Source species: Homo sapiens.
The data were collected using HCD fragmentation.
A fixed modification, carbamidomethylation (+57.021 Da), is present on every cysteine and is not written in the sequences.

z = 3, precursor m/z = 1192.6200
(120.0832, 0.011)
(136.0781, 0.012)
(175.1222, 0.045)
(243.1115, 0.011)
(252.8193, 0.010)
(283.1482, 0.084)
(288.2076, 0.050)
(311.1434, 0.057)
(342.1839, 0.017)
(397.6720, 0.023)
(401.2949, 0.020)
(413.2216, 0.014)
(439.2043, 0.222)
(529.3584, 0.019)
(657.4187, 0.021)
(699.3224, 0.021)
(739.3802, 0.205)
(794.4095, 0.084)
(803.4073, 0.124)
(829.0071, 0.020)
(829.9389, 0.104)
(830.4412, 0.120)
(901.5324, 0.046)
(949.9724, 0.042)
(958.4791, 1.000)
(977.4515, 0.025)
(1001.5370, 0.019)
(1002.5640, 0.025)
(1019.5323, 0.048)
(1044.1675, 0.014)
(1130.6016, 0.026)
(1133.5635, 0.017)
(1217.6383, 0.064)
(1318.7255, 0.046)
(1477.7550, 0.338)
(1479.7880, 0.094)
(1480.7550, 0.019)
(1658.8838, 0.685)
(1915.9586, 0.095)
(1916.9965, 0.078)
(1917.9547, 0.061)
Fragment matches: y1 +R (175.1222) | y2 +I (288.2076) | y3 +I (401.2949) | y4 +Q (529.3584) | y5 +Q (657.4187) | y9 (1130.6016) | y10 +S (1217.6383) | y12 +PY (1477.7550) | y12^2 (739.3802) | y13^2 +Q (803.4073) | y15 +FY (1915.9586) | y15^2 (958.4791) | y13-H2O^2 (794.4095) | y15-NH3^2 (949.9724) | internal FY-CO (283.1482) | internal FY (311.1434) | internal FYQ (439.2043) | immonium F (120.0832) | immonium Y (136.0781)
Proposed peptide: [+42.0106]-ILIFNNHGKPRLSKFYQPYSEDTQQQIIR [90%]
Elemental formula: C163H251N45O46
Calculated monoisotopic mass: 3574.8685 Da
Precursor mass error: -8.5 ppm
Protein: AP-3 complex subunit sigma-1 (AP3S1, Q92572)
Position in protein: 5-33
Organism: Homo sapiens
Order not fixed by the main ion series: I1-K14, F15-Y16, P18-Y19, E21-Q24